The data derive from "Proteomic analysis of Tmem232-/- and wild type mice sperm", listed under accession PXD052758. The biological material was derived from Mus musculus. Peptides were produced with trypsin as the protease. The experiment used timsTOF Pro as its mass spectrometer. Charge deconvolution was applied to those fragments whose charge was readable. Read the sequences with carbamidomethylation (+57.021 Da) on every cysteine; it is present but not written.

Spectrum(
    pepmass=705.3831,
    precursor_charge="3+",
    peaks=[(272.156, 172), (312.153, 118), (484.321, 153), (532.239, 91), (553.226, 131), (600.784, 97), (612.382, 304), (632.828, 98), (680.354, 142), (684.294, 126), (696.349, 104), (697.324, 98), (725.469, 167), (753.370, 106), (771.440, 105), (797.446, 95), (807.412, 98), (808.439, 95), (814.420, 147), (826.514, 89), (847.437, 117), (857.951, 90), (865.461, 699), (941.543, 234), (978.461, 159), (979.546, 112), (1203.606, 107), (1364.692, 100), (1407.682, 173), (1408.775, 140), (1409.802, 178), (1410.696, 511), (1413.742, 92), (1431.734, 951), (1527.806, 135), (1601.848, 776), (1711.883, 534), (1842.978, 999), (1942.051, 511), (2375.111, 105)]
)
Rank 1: TAVIQGIHTDHDTLQLVPR
ID confidence: 99%
Next best: none
Theoretical neutral mass: 2113.1280 Da
Matched intensity: 64%
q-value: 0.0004
From protein: Complex III assembly factor LYRM7 (Lyrm7, Q9DA03)
Neutral mass: 2113.127 Da
Marked peaks: 484.321 is y4, 612.382 is y5, 725.469 is y6, 826.514 is y7, 941.543 is y8, 1431.734 is y12, 1601.848 is y14, 865.461 is y15^2, 1942.051 is y17, 272.156 is b3, 1842.978 is b17, 1413.742 is y12-H2O, 1527.806 is y13-NH3, 1711.883 is y15-H2O, 807.412 is b15-NH3^2